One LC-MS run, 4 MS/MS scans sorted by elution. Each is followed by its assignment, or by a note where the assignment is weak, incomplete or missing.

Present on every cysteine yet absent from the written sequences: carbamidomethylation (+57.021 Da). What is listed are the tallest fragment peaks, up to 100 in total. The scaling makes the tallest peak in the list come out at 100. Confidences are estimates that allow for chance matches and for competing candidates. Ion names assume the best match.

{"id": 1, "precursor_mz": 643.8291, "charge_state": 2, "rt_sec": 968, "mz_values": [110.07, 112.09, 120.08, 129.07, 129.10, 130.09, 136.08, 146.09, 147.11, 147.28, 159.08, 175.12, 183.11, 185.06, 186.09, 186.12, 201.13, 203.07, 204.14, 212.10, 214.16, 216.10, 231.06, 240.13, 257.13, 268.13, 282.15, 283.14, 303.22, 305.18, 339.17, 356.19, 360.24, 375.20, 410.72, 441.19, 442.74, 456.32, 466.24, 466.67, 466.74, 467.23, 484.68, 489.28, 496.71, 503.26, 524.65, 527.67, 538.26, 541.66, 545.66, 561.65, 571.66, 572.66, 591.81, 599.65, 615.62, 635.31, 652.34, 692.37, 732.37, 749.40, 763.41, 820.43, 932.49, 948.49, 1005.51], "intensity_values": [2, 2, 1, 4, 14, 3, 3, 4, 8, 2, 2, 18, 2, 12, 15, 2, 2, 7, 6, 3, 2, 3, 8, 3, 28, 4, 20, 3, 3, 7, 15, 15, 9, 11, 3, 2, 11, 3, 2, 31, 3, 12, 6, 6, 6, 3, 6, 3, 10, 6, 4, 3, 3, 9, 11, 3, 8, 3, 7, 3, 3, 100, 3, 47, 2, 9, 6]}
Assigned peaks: none
Best match: unknown

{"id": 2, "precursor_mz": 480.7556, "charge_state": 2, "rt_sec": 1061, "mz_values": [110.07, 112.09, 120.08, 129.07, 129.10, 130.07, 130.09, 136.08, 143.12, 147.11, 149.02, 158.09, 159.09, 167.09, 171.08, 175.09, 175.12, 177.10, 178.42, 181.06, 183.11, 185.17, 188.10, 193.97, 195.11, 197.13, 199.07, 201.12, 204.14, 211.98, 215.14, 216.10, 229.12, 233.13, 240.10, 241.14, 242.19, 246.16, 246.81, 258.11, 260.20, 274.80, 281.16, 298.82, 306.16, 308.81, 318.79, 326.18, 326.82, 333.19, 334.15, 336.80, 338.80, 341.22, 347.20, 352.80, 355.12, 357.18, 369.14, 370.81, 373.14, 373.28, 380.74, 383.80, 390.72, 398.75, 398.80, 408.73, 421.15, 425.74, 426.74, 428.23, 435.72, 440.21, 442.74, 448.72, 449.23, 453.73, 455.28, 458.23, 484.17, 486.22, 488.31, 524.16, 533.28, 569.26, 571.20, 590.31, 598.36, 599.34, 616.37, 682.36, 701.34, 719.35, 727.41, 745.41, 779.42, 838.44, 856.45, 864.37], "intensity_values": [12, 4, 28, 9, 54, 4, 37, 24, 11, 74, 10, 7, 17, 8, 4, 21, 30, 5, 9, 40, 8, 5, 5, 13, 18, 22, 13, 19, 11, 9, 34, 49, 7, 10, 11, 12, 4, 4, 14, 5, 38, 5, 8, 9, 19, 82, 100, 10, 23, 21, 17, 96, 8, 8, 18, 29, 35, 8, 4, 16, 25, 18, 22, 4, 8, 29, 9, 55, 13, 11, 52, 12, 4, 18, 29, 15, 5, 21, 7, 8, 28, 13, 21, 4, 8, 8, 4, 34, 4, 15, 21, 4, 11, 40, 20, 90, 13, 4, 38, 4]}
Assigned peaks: 147.11 (y1 +K); 260.20 (y2 +L); 373.28 (y3 +I); 488.31 (y4 +D); 616.37 (y5 +Q); 745.41 (y6 +E); 216.10 (b2 +SQ); 129.10 (y1-H2O); 130.09 (y1-NH3); 242.19 (y2-H2O); 598.36 (y5-H2O); 599.34 (y5-NH3); 727.41 (y6-H2O); 856.45 (y7-NH3); 428.23 (y7-H2O++); 199.07 (b2-NH3); 571.20 (b5-NH3); 188.10 (a2); 355.12 (int EQD-H2O); 357.18 (int QDI); 373.14 (int EQD); 486.22 (int EQDI)
Best match: SQEQDILK, probability 98%
Monoisotopic mass: 959.4924 Da

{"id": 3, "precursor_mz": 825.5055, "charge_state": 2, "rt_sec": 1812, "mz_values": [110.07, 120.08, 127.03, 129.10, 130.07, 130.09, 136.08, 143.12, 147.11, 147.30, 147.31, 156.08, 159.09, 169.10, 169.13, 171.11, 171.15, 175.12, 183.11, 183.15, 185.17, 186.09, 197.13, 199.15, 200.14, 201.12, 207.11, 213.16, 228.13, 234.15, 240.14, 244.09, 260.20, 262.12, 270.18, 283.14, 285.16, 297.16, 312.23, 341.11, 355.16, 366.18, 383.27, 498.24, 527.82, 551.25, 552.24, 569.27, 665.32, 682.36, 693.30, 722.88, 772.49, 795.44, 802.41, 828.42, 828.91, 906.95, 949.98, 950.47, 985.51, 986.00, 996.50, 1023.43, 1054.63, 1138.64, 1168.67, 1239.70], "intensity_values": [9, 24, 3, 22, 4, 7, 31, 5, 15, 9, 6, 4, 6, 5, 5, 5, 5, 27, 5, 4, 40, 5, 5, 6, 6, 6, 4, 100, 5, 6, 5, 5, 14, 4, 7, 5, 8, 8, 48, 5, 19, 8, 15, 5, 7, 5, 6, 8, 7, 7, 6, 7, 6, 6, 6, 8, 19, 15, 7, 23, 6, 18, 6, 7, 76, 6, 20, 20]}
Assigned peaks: 147.11 (y1 +K); 260.20 (y2 +L); 772.49 (y7); 1054.63 (y10 +PAN); 527.82 (y10++); 1168.67 (y11 +N); 1239.70 (y12 +A); 213.16 (b2 +VL); 312.23 (b3 +V); 129.10 (y1-H2O); 130.09 (y1-NH3); 185.17 (a2); 143.12 (int VA-CO); 169.10 (int PA); 171.11 (int VA); 171.15 (int VV-CO); 186.09 (int AN); 199.15 (int VV); 270.18 (int VVA); 283.14 (int ANP); 285.16 (int VAN); 383.27 (int LVVA); 569.27 (int PANTNA)
Best match: VLVVANPANTNALILK, probability 98%
Monoisotopic mass: 1648.9876 Da

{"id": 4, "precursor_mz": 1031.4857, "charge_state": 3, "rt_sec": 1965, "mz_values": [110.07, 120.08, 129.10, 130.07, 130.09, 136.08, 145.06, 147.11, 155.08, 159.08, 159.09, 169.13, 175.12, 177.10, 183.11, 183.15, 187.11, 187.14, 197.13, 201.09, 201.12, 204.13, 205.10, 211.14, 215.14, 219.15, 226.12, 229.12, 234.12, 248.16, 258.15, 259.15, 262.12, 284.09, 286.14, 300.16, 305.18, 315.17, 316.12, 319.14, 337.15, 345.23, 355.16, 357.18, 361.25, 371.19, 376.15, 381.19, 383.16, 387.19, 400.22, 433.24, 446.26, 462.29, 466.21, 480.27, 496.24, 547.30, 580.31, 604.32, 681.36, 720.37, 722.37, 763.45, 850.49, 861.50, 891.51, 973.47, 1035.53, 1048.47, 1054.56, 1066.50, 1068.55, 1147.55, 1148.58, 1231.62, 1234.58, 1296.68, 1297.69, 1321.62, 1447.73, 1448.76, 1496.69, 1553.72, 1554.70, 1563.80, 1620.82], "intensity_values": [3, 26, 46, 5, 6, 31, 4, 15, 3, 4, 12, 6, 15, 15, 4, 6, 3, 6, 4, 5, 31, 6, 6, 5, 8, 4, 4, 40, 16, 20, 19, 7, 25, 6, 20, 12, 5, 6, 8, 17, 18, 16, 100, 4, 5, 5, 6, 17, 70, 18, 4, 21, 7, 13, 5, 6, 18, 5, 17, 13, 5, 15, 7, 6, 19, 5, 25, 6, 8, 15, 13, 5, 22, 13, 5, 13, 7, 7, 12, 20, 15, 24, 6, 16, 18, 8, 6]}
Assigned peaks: none
Best match: no reliable match

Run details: Sample: Arabidopsis thaliana. The study profiles proteins interacting with the receptor kinase FERONIA in Arabidopsis using pupylation-based proximity tagging (PUP-IT) with FLAG-PupE enrichment. Protoplasts transiently expressing FER-PafA (or PafA alone) and seedlings or flowers of an estradiol-inducible PUP-IT FER transgenic line (estradiol versus DMSO) were analysed in triplicate. Conditions of this sample: strain: Col-0; extract: anti-FLAG immunoprecipitation of pupylated proteins. Protease: trypsin. The spectra come from Orbitrap Fusion Lumos, and fragmentation was by HCD.